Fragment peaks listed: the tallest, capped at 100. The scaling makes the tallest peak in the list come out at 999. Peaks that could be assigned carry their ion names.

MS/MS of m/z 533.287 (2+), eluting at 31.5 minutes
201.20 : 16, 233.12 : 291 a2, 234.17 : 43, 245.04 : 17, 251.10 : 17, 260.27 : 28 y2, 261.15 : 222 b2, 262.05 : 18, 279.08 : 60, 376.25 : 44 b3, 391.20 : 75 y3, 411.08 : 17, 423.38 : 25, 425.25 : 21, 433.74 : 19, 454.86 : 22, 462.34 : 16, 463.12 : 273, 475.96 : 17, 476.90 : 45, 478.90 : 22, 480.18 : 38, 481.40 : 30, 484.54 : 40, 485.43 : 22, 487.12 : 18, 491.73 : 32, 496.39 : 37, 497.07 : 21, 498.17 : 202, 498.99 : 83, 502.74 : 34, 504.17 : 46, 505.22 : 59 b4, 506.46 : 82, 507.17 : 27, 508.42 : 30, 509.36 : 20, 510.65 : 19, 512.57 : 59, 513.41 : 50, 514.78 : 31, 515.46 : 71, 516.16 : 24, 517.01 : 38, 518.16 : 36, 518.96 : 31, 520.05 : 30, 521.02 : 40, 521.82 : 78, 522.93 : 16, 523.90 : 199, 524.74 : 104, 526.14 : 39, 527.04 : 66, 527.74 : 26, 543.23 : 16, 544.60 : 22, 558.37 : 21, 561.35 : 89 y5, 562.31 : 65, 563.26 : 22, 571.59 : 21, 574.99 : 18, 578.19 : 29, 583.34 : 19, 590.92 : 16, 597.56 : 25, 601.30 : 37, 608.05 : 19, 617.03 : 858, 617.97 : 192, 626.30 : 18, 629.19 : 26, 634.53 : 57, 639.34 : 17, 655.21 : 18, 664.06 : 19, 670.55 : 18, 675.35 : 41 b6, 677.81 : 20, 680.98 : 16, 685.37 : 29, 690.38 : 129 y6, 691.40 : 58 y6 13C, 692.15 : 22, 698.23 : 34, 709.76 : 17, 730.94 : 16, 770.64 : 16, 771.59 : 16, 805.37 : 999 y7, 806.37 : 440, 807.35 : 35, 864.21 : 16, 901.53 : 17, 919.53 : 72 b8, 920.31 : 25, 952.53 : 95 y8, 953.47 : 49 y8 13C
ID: LFDEGLMIK - 99%
PTMs: none; Elemental formula: C49H80N10O14S; Calculated mass: 1064.5576 Da; Explained intensity: 33%; Bond coverage: 7 of 8; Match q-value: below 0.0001; Measured neutral mass: 1064.559 Da

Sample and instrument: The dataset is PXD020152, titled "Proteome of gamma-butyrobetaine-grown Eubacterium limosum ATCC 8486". Sample from Eubacterium limosum. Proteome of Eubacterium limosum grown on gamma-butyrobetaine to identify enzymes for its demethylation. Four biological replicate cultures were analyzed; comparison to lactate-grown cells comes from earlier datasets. The sample: strain: ATCC 8486; genome: CP019962.1; material: cells; treatment: gamma-butyrobetaine as growth substrate; dose: 50 mM; medium: defined anaerobic low salt medium. The proteins underwent trypsin digestion. Note that the instrument was Orbitrap Fusion. Fragment masses are of low resolution, good to about 0.5 m/z.